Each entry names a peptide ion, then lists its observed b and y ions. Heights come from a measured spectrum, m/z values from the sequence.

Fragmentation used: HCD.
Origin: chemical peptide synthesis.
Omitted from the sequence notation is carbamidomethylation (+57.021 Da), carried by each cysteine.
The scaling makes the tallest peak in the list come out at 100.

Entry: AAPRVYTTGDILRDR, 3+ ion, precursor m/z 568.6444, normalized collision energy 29
BEGIN PEAKS
"143.081","7" <b_2>
"175.119","33" <y_1>
"223.627","1" <y_3^2>
"280.169","3" <y_4^2>
"290.146","3" <y_2>
"329.687","1" <b_6^2>
"336.711","100" <y_5^2>
"380.211","1" <b_7^2>
"394.225","3" <y_6^2>
"396.235","2" <b_4>
"422.735","2" <y_7^2>
"446.247","1" <y_3>
"473.259","2" <y_8^2>
"495.304","1" <b_5>
"516.759","1" <b_10^2>
"523.783","2" <y_9^2>
"559.331","2" <y_4>
"573.301","1" <b_11^2>
"605.315","5" <y_10^2>
"654.849","6" <y_11^2>
"658.367","2" <b_6>
"672.415","1" <y_5>
"707.894","4" <b_13^2>
"732.900","1" <y_12^2>
"759.415","2" <b_7>
"765.407","26" <b_14^2>
"781.426","1" <y_13^2>
"844.464","1" <y_7>
"860.462","1" <b_8>
"917.484","1" <b_9>
"1032.511","19" <b_10>
"1145.595","1" <b_11>
END PEAKS

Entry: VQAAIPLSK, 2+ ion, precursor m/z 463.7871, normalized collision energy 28
BEGIN PEAKS
"147.113","4" <y_1>
"228.134","37" <b_2>
"234.145","7" <y_2>
"299.171","8" <b_3>
"347.229","1" <y_3>
"370.208","3" <b_4>
"414.253","5" <y_8^2>
"444.282","79" <y_4>
"483.293","1" <b_5>
"557.366","8" <y_5>
"628.403","18" <y_6>
"699.440","100" <y_7>
"780.461","1" <b_8>
"827.499","6" <y_8>
END PEAKS

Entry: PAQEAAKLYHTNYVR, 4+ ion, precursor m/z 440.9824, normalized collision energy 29
BEGIN PEAKS
"169.097","23" <b_2>
"175.119","26" <y_1>
"274.187","10" <y_2>
"297.156","22" <b_3>
"318.159","6" <y_7^3>
"326.674","12" <y_5^2>
"370.529","19" <b_10^3>
"395.204","32" <y_6^2>
"404.212","19" <b_11^3>
"422.231","6" <y_10^3>
"426.198","42" <b_4>
"437.251","43" <y_3>
"442.226","12" <b_12^3>
"445.910","20" <y_11^3>
"476.735","20" <y_7^2>
"486.761","6" <b_9^2>
"497.235","16" <b_5>
"531.611","21" <y_13^3>
"533.277","46" <y_8^2>
"551.294","54" <y_4>
"555.290","100" <y_14^3>
"555.291","100" <b_10^2>
"568.273","17" <b_6>
"597.325","35" <y_9^2>
"632.844","17" <y_10^2>
"652.341","46" <y_5>
"668.362","29" <y_11^2>
"732.883","55" <y_12^2>
"789.400","22" <y_6>
"952.464","7" <y_7>
END PEAKS

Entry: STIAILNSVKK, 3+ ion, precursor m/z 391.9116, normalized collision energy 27
BEGIN PEAKS
"147.113","18" <y_1>
"189.087","41" <b_2>
"275.208","12" <y_2>
"302.171","5" <b_3>
"344.721","12" <y_6^2>
"373.208","8" <b_4>
"374.276","5" <y_3>
"401.263","35" <y_7^2>
"436.782","77" <y_8^2>
"461.308","15" <y_4>
"486.292","2" <b_5>
"493.324","39" <y_9^2>
"543.848","4" <y_10^2>
"575.351","54" <y_5>
"688.435","100" <y_6>
"801.519","46" <y_7>
"872.556","47" <y_8>
END PEAKS

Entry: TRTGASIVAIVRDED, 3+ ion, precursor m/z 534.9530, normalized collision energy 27
BEGIN PEAKS
"134.045","25" <y_1>
"344.193","17" <b_7^2>
"373.688","10" <y_6^2>
"393.727","19" <b_8^2>
"429.246","17" <b_9^2>
"487.262","5" <b_5>
"534.215","19" <y_4>
"574.294","41" <b_6>
"633.284","76" <y_5>
"670.886","5" <b_13^2>
"673.352","6" <y_13^2>
"687.378","100" <b_7>
"735.407","16" <b_14^2>
"746.368","58" <y_6>
"786.447","28" <b_8>
"817.405","89" <y_7>
"857.484","32" <b_9>
"916.473","18" <y_8>
END PEAKS

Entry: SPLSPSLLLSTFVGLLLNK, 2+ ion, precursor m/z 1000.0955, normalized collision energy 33
BEGIN PEAKS
"147.113","32" <y_1>
"185.092","50" <b_2>
"261.156","54" <y_2>
"298.176","100" <b_3>
"374.240","39" <y_3>
"385.208","99" <b_4>
"487.324","32" <y_4>
"657.429","40" <y_6>
"756.498","35" <y_7>
"795.461","11" <b_8>
"903.566","14" <y_8>
"908.545","11" <b_9>
"956.580","9" <y_18^2>
"1004.614","38" <y_9>
"1091.646","58" <y_10>
"1204.730","50" <y_11>
"1317.814","31" <y_12>
"1614.983","39" <y_15>
END PEAKS